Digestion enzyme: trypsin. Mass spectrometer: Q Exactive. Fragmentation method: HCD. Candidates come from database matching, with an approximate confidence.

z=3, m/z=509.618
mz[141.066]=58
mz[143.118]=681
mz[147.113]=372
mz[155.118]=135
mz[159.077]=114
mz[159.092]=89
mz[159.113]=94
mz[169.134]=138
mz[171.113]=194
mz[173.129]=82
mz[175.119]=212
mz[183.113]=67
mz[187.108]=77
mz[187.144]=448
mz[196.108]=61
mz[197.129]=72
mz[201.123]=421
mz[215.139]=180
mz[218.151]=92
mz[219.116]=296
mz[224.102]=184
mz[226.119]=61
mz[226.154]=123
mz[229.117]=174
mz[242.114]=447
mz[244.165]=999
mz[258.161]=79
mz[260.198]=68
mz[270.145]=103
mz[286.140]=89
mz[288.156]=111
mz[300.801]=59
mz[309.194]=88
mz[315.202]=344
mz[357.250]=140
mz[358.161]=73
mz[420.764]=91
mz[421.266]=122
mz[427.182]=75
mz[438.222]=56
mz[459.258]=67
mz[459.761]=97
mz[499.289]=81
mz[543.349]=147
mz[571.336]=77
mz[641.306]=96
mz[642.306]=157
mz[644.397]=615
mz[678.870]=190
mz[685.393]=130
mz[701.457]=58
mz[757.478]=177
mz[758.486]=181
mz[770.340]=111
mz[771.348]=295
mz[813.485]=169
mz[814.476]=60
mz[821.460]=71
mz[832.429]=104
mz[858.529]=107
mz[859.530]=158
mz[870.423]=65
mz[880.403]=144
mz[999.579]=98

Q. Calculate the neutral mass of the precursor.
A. With 1.00728 as the proton mass, (m/z − 1.00728) × 3 = 1525.832 Da.

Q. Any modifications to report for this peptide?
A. No, there is none to report.

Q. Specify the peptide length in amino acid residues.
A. Residues: 14.

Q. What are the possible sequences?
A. AVDLESVKEQLPAK
How sure: 99%
Other candidates: none

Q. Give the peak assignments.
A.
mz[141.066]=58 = ?
mz[143.118]=681 = a2
mz[147.113]=372 = y1
mz[155.118]=135 = ?
mz[159.077]=114 = ?
mz[159.092]=89 = ?
mz[159.113]=94 = ?
mz[169.134]=138 = ?
mz[171.113]=194 = b2
mz[173.129]=82 = ?
mz[175.119]=212 = ?
mz[183.113]=67 = ?
mz[187.108]=77 = ?
mz[187.144]=448 = ?
mz[196.108]=61 = ?
mz[197.129]=72 = ?
mz[201.123]=421 = y2-NH3
mz[215.139]=180 = ?
mz[218.151]=92 = y2
mz[219.116]=296 = ?
mz[224.102]=184 = ?
mz[226.119]=61 = ?
mz[226.154]=123 = ?
mz[229.117]=174 = ?
mz[242.114]=447 = ?
mz[244.165]=999 = ?
mz[258.161]=79 = ?
mz[260.198]=68 = ?
mz[270.145]=103 = ?
mz[286.140]=89 = b3
mz[288.156]=111 = ?
mz[300.801]=59 = ?
mz[309.194]=88 = ?
mz[315.202]=344 = y3
mz[357.250]=140 = ?
mz[358.161]=73 = int DLE
mz[420.764]=91 = ?
mz[421.266]=122 = ?
mz[427.182]=75 = ?
mz[438.222]=56 = ?
mz[459.258]=67 = ?
mz[459.761]=97 = ?
mz[499.289]=81 = int KEQL
mz[543.349]=147 = ?
mz[571.336]=77 = ?
mz[641.306]=96 = ?
mz[642.306]=157 = ?
mz[644.397]=615 = ?
mz[678.870]=190 = y12^2+
mz[685.393]=130 = y6
mz[701.457]=58 = ?
mz[757.478]=177 = ?
mz[758.486]=181 = ?
mz[770.340]=111 = ?
mz[771.348]=295 = ?
mz[813.485]=169 = y7
mz[814.476]=60 = ?
mz[821.460]=71 = ?
mz[832.429]=104 = ?
mz[858.529]=107 = ?
mz[859.530]=158 = ?
mz[870.423]=65 = ?
mz[880.403]=144 = ?
mz[999.579]=98 = y9

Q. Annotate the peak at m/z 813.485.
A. It is y7 at m/z 813.485: the last 7 residues (KEQLPAK), charge 1+.

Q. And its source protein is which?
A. Microtubule-associated protein 4 (Map4, Q5M7W5), residues 226 to 239.